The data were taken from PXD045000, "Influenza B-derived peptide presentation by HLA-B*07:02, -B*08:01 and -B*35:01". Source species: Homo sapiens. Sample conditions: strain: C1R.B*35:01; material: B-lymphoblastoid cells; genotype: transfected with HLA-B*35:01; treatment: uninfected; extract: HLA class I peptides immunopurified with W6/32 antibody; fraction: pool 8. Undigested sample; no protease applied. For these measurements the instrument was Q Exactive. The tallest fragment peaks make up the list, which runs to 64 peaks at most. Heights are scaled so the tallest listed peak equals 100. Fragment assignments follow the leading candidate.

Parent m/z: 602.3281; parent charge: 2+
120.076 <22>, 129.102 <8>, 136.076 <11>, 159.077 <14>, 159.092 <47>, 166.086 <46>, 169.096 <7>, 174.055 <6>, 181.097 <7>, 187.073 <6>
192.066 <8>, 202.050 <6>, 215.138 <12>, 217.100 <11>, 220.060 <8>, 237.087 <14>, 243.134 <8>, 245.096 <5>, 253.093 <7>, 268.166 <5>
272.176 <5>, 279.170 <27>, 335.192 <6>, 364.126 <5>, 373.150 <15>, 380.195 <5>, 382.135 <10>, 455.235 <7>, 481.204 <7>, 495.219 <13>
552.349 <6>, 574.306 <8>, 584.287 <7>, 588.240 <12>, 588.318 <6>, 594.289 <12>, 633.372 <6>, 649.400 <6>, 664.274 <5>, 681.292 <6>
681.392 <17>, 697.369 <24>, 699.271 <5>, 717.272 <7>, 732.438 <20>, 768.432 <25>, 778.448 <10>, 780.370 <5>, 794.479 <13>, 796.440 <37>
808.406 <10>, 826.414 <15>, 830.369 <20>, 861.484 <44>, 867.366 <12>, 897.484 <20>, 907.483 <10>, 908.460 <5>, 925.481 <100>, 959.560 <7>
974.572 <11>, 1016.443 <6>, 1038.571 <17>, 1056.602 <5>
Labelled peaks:
166.086,y1+ +F
279.170,y2+ +L
959.560,y8+
1056.602,y9+ +P
245.096,b2+ +M(ox)P
584.287,b5+ +PKN
697.369,b6+ +L
796.440,b7+ +V
925.481,b8+ +E
1038.571,b9+ +L
181.097,b2-CH4SO+
633.372,b6-CH4SO+
732.438,b7-CH4SO+
861.484,b8-CH4SO+
908.460,b8-NH3+
974.572,b9-CH4SO+
217.100,a2+
897.484,a8+
552.349,int PKNLV
649.400,int PPKNLV
681.392,int PKNLVE
Peptide candidates:
1. M(ox)PPKNLVELF, 0.99
PTMs: oxidation on M1; Elemental formula: C56H90N12O15S; Precursor mass error: +3.9 ppm; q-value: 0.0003; Taxon: Homo sapiens